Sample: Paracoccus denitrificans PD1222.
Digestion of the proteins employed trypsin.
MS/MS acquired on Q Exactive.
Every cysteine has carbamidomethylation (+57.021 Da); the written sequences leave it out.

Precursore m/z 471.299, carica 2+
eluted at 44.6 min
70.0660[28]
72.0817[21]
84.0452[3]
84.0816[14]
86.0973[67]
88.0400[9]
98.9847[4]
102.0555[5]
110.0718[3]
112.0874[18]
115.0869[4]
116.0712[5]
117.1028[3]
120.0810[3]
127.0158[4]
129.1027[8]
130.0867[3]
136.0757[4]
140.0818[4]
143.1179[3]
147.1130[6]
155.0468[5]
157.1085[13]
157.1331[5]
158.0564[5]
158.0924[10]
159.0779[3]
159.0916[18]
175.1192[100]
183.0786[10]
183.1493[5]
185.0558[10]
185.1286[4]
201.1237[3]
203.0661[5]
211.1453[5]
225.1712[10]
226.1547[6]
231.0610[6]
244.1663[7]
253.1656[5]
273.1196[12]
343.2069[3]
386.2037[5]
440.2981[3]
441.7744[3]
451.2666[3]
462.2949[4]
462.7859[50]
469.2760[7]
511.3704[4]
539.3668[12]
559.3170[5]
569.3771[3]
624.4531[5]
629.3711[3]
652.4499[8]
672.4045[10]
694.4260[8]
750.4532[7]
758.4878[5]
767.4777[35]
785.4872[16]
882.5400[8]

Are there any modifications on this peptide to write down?
No, nothing to report.

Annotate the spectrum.
y1 (175.1192), y5 (559.3170), y6 (672.4045), y7 (785.4872), b4 (440.2981), b5 (539.3668), b6 (652.4499), b7 (767.4777), y1-H2O (157.1085), y1-NH3 (158.0924), y2-NH3 (273.1196), y3-NH3 (386.2037), b2-NH3 (253.1656), b7-NH3 (750.4532), a5 (511.3704), a6 (624.4531), p-H2O^2 (462.2949), p-NH3^2 (462.7859), imm V (72.0817), imm L/I (86.0973), imm D (88.0400), imm R-NH3 (112.0874)

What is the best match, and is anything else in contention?
RLLGVLDR (confidence 0.99)